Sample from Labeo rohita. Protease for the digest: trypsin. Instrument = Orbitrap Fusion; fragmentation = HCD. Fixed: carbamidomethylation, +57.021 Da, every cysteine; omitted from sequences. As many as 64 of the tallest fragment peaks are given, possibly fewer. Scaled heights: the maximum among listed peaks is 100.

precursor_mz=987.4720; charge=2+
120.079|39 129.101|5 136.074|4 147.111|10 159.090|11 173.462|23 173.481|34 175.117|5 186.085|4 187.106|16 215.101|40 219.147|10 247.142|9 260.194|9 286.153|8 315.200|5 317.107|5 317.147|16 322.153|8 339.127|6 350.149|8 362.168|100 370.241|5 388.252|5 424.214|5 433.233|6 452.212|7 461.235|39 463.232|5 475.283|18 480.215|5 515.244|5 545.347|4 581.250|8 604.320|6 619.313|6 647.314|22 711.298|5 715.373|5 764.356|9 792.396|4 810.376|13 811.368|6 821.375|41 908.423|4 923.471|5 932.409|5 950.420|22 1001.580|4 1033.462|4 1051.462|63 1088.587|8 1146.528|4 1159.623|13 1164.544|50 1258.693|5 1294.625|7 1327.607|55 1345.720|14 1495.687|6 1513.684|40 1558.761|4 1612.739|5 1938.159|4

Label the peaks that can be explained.
  147.111 y1
  260.194 y2
  388.252 y3
  475.283 y4
  604.320 y5
  764.356 y6
  821.375 y7
  950.420 y8
  1051.462 y9
  1164.544 y10
  1327.607 y11
  1513.684 y12
  1612.739 y13
  215.101 b2
  362.168 b3
  461.235 b4
  647.314 b5
  810.376 b6
  129.101 y1-H2O
  370.241 y3-H2O
  932.409 y8-H2O
  1033.462 y9-H2O
  1146.528 y10-H2O
  1495.687 y12-H2O
  187.106 a2
  219.147 int(VF-CO)
  247.142 int(VF)
  286.153 int(VW)
  322.153 int(WY-CO)
  350.149 int(WY)
  463.232 int(WYL)
  120.079 imm(F)
  136.074 imm(Y)
  159.090 imm(W)

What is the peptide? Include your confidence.
#1 DVFVWYLTEGCESQIK: 0.99

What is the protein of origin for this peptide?
MABP domain-containing protein (ROHU_029279, A0A498M030), residues 239 to 254.

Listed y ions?
y1, y2, y3, y4, y5, y6, y7, y8, y9, y10, y11, y12 and y13.